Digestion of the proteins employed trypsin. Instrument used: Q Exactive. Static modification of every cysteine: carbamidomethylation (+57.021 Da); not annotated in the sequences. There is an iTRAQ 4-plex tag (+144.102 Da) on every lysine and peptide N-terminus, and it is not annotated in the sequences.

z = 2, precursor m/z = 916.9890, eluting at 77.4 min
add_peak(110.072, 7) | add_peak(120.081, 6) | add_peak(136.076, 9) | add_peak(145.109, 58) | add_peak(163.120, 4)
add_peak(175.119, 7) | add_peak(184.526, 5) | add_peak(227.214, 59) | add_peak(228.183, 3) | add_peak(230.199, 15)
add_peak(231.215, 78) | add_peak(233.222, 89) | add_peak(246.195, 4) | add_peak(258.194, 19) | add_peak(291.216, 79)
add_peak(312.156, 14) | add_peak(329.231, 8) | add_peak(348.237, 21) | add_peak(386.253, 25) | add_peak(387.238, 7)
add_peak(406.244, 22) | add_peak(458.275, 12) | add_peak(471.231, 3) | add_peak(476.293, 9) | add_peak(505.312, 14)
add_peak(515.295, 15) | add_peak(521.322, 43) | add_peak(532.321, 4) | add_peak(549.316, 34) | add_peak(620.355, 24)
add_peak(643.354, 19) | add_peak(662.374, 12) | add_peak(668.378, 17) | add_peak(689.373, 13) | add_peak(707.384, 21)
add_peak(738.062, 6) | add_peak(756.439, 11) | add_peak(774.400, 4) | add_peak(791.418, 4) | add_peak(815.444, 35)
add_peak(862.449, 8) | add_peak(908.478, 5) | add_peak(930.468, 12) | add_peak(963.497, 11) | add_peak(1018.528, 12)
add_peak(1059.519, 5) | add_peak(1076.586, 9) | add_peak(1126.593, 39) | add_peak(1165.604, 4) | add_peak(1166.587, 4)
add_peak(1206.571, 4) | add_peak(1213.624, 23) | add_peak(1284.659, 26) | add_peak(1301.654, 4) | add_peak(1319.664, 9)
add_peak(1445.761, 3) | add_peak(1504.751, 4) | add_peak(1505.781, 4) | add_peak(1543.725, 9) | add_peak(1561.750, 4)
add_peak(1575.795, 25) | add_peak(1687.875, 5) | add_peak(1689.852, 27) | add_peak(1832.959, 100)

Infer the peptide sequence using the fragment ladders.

Converting the precursor at m/z 916.9890 (2+) to neutral mass gives 1831.963 Da.

y series, read from the C-terminus, starting from water plus a proton (19.018):
y1 291.216: +272.198 = K(+144.10)
y2 406.244: +115.028 = D
y3 505.312: +99.068 = V
y4 668.378: +163.066 = Y
y5 815.444: +147.066 = F
y6 930.468: +115.024 = D
y8 1126.593: +196.125 = a gap that may be P + V (this step gives no order)
y9 1213.624: +87.031 = S
y10 1284.659: +71.035 = A
y12 1504.751: +220.092 = a gap that may be G + Y (this step gives no order)
y13 1575.795: +71.044 = A
From the final y ion to the full peptide (MH+): 257.18 = L/I with the terminal +144.10

b fragments, read from the N-terminus, starting with one proton (1.007):
b1 258.194: +257.187 = L/I with the terminal +144.10
b2 329.231: +71.037 = A
b3 386.253: +57.022 = G
b4 549.316: +163.063 = Y
b5 620.355: +71.039 = A
b6 707.384: +87.029 = S
b? 1018.528: +311.144 = a stretch that the mass alone does not identify
b? 1165.604: +147.076 = F

Putting the steps together: LAGYAS(196.125 Da)DFYVDK. This is not a full sequence. Each L may be isoleucine.

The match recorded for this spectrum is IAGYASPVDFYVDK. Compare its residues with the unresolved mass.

- PV: calculated 196.121, observed 196.125
The peptide's calculated mass is 1831.960 Da.

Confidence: almost certain
Assignments:
120.081  immonium F
136.076  immonium Y
145.109  cleaved tag
230.199  a1
258.194  b1
291.216  y1
312.156  int(PVD)
329.231  b2
386.253  b3
406.244  y2
505.312  y3
521.322  a4
549.316  b4
620.355  b5
668.378  y4
689.373  b6-H2O
707.384  b6
815.444  y5
908.478  precursor-NH3²⁺
930.468  y6
1018.528  b9
1126.593  y8
1165.604  b10
1213.624  y9
1284.659  y10
1504.751  y12
1575.795  y13